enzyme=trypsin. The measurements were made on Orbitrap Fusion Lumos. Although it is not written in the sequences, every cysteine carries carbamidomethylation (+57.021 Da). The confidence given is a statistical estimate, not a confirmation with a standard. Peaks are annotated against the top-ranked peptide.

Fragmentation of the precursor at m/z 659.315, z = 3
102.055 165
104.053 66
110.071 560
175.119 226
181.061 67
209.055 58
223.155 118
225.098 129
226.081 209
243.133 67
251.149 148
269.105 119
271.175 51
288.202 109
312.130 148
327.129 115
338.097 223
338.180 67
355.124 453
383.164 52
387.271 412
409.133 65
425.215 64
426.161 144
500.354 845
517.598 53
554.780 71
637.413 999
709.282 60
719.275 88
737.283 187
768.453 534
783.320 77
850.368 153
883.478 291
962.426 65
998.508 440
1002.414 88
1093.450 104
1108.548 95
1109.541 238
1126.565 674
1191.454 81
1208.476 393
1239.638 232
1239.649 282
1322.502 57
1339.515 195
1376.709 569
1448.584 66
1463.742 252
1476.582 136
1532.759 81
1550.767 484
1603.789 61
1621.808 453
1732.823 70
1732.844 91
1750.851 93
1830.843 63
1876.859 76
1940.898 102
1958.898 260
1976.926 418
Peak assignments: 637.413 y5 | 500.354 y4 | 1126.565 y9 | 1376.709 y11 | 110.071 imm. H | 768.453 y6 | 1550.767 y13 | 1621.808 y14 | 355.124 b3 | 998.508 y8 | 387.271 y3 | 1208.476 b11 | 883.478 y7 | 1239.649 y10 | 1463.742 y12 | 1109.541 y9-NH3 | 175.119 y1 | 338.097 b3-NH3 | 226.081 b2 | 1339.515 b12 | 737.283 b7 | 102.055 imm. E | 850.368 b8 | 251.149 int HI | 312.130 int SSH | 426.161 b4 | 1476.582 b13 | 225.098 int SH | 269.105 int MH | 223.155 int HI-CO | 327.129 a3 | 288.202 y2 | 1093.450 b10 | 1108.548 y9-H2O | 1750.851 y15 | 1732.844 y15-H2O | 719.275 b7-H2O | 1532.759 y13-H2O | 1191.454 b11-NH3 | 554.780 y9-H2O++ | 338.180 int SHI | 1448.584 a13 | 104.053 imm. M | 409.133 b4-NH3 | 425.215 int SSHI | 1603.789 y14-H2O | 209.055 b2-NH3 | 1322.502 b12-NH3 | 383.164 int ASSH | 271.175 y2-NH3
Sequences that fit:
1. [Gln->pyro-Glu]-QNEASSHIQDDMHLVIR, 99%
PTMs: cyclisation to pyroglutamate on the N-terminus | Formula: C82H130N26O29S | Bonds covered: 15 of 16 | Neutral mass: 1974.923 Da